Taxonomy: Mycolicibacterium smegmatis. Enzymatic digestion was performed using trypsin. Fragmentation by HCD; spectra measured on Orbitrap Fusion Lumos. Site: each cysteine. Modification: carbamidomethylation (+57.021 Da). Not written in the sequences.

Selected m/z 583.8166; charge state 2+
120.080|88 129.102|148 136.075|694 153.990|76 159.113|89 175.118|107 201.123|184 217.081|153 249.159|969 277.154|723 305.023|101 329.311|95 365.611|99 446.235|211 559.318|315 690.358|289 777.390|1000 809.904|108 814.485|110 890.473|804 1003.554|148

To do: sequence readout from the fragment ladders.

The 2+ precursor at m/z 583.8166 corresponds to a neutral mass of 1165.619 Da.

y series, read from the C-terminus, starting from water plus a proton (19.018):
y1 175.118: +156.100 = R
y 446.235: +271.117 = possibly D + R (order not shown)
y 559.318: +113.083 = L/I
y 690.358: +131.040 = M
y 777.390: +87.032 = S
y 890.473: +113.083 = L/I
y 1003.554: +113.081 = L/I
Going from the last y ion to the whole peptide (MH+): 163.07 = Y

What the steps support is YLLSML[271.117 Da]R; they leave the rest open. Each L may be isoleucine.

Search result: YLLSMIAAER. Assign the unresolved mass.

AAE weighs 271.117, for the gap of 271.117.
Peptide mass: 1165.617 Da (calculated).

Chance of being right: 0.99
Explained peaks: y1 (175.118), y4 (446.235), y5 (559.318), y6 (690.358), y7 (777.390), y8 (890.473), y9 (1003.554), b2 (277.154), a2 (249.159), int. LS (201.123), Imm-Y (136.075)